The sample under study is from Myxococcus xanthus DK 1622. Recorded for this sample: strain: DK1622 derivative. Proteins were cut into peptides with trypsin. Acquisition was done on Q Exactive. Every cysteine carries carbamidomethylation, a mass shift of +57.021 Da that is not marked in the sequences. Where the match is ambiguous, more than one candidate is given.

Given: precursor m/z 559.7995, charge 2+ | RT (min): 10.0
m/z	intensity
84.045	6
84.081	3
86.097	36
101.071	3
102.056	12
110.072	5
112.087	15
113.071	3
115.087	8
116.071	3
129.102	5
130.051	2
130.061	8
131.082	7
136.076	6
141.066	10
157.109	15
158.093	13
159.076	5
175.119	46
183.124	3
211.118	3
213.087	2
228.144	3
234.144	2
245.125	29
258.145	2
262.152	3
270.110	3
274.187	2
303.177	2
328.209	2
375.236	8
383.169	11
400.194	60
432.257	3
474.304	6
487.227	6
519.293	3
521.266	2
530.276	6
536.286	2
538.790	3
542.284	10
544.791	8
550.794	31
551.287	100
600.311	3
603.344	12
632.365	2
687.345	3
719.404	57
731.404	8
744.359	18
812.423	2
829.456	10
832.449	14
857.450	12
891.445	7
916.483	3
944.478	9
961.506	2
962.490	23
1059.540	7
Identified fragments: 86.097 is imm(L/I), 112.087 is imm(R-NH3), 157.109 is y1-H2O, 158.093 is y1-NH3, 175.119 is y1, 211.118 is b2-NH3, 228.144 is b2, 245.125 is y2-NH3, 258.145 is internal-ISG, 262.152 is y2, 375.236 is y3, 383.169 is b4-NH3, 400.194 is b4, 432.257 is y4, 487.227 is b5, 519.293 is y5, 550.794 is p-H2O^2, 551.287 is p-NH3^2, 600.311 is b6, 632.365 is y6, 687.345 is b7, 719.404 is y7, 744.359 is b8, 829.456 is a9, 857.450 is b9, 891.445 is y9, 916.483 is a10, 944.478 is b10, 962.490 is y10
Leading candidate: RAGDSISGISR, firm
Theoretical neutral mass: 1117.5840 Da; Bonds covered: 9 of 10; Order taken from the database: G3-D4